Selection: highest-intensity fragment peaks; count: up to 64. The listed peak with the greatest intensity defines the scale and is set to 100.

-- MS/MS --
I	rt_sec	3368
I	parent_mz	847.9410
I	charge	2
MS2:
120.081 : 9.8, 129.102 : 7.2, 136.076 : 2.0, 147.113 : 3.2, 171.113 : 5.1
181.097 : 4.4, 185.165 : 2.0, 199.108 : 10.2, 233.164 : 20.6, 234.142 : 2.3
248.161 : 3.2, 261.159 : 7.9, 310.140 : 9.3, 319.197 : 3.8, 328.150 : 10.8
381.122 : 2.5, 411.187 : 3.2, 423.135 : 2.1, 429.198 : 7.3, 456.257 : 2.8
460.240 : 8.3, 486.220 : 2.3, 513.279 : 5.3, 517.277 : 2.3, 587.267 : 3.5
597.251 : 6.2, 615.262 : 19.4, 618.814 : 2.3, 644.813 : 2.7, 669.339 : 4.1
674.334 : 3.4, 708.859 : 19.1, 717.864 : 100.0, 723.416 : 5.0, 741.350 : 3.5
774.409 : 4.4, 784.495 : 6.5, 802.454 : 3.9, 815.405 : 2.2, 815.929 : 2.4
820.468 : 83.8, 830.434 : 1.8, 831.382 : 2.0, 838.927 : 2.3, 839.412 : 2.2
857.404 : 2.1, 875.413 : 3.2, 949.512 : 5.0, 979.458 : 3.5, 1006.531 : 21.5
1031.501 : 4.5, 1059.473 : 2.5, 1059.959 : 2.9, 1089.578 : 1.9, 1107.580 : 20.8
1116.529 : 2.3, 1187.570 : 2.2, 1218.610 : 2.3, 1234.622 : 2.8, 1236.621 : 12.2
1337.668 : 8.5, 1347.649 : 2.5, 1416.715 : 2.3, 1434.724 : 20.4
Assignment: FLPTETGEPPLGHATK
Estimated probability: 99%
Mods: none
Precursor error: -0.1 ppm
Intensity explained: 84%
Backbone bonds with an ion: 14 of 15
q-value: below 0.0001
Observed mass: 1693.867 Da
Interpreted peaks:
147.113  y1
248.161  y2
319.197  y3
456.257  y4
513.279  y5
723.416  y7
820.468  y8
949.512  y9
1006.531  y10
1107.580  y11
1236.621  y12
618.814  y12^2
1337.668  y13
669.339  y13^2
1434.724  y14
717.864  y14^2
774.409  y15^2
261.159  b2
875.413  b8
129.102  y1-H2O
802.454  y8-H2O
1089.578  y11-H2O
1218.610  y12-H2O
1416.715  y14-H2O
708.859  y14-H2O^2
857.404  b8-H2O
233.164  a2
171.113  int(LG)
181.097  int(PT-H2O)
199.108  int(PT)
310.140  int(PTE-H2O)
328.150  int(PTE)
429.198  int(PTET)
486.220  int(PTETG)
615.262  int(PTETGE)
120.081  immonium F

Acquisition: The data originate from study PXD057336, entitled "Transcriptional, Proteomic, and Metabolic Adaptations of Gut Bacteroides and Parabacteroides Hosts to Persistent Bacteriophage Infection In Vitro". The protease used was trypsin. For these measurements the instrument was Orbitrap Exploris 480 and fragmentation was done by HCD.